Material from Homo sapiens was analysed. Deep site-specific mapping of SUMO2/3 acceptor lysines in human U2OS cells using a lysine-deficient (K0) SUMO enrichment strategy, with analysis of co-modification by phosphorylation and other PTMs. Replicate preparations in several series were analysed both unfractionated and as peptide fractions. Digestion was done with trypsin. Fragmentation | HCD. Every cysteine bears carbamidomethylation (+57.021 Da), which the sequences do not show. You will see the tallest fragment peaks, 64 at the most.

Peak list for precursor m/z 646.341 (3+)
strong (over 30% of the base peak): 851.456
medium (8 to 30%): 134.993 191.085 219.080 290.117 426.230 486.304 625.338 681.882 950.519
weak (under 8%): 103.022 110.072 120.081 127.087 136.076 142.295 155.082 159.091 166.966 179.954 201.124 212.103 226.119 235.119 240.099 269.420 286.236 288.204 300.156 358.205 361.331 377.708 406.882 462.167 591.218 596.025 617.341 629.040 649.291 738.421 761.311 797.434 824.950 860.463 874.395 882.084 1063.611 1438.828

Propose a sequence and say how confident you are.
M[+15.9949]AAGDIGELLVPHMPTIR
Est. probability: 99%

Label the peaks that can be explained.
imm(H) 110.072
b2-CH4SO 155.082
a2 191.085
b2 219.080
b3-CH4SO 226.119
int(PH) 235.119
y2 288.204
b3 290.117
int(IGE) 300.156
y6(2+) 377.708
y7(2+) 426.230
b5 462.167
y4 486.304
y5 617.341
y12(2+) 681.882
y13(2+) 738.421
b8 761.311
y7 851.456
b9 874.395
y8 950.519
y9 1063.611

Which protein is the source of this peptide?
Ubiquitin carboxyl-terminal hydrolase 13 (USP13, Q92995), residues 19 to 36.

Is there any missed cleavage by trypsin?
Zero.